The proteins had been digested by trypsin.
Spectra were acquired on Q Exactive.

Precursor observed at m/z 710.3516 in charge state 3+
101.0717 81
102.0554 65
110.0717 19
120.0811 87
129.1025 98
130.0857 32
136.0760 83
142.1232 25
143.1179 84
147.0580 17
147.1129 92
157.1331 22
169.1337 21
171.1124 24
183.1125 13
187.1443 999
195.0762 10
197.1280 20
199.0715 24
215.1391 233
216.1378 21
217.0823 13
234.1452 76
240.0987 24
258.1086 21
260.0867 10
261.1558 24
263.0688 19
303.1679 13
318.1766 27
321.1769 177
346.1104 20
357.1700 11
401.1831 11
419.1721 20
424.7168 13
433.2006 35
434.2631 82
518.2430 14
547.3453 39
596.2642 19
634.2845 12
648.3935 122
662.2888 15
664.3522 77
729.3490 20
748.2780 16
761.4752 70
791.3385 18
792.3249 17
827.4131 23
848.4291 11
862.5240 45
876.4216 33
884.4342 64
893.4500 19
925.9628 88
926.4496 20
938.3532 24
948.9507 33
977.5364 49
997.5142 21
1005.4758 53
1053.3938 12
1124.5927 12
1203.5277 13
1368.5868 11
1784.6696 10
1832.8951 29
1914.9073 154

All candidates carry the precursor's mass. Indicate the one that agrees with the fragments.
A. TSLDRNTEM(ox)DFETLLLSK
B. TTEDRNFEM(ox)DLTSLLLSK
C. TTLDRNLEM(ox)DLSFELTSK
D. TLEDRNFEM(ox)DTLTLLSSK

D; TLEDRNFEM(ox)DTLTLLSSK. The counts of b and y ions that match are 2 for A, 4 for B, 2 for C and 17 for D.

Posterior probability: 99%
Fragment matches:
| m/z | ion |
|---|---|
| 187.14 | a2 |
| 215.14 | b2 |
| 321.18 | y3 |
| 1914.91 | y16 |
| 648.39 | y6 |
| 129.10 | y1-H2O |
| 147.11 | y1 |
| 120.08 | F immonium |
| 434.26 | y4 |
| 234.15 | y2 |
| 761.48 | y7 |
| 102.06 | E immonium |
| 884.43 | y15-H2O++ |
| 1005.48 | b8 |
| 977.54 | y9 |
| 862.52 | y8 |
| 547.35 | y5 |
| 876.42 | b7 |
| 948.95 | y16-H2O++ |
| 130.09 | y1-NH3 |
| 199.07 | int DT-H2O |
| 827.41 | y14-NH3++ |
| 216.14 | y2-H2O |
| 729.35 | b6 |
| 197.13 | b2-H2O |
| 263.07 | int M(ox)D |
| 893.45 | y15++ |
| 303.17 | y3-H2O |
| 217.08 | int DT |
| 1203.53 | b10-CH4SO |
| 1124.59 | y10 |
| 1368.59 | b11 |
| 848.43 | a7 |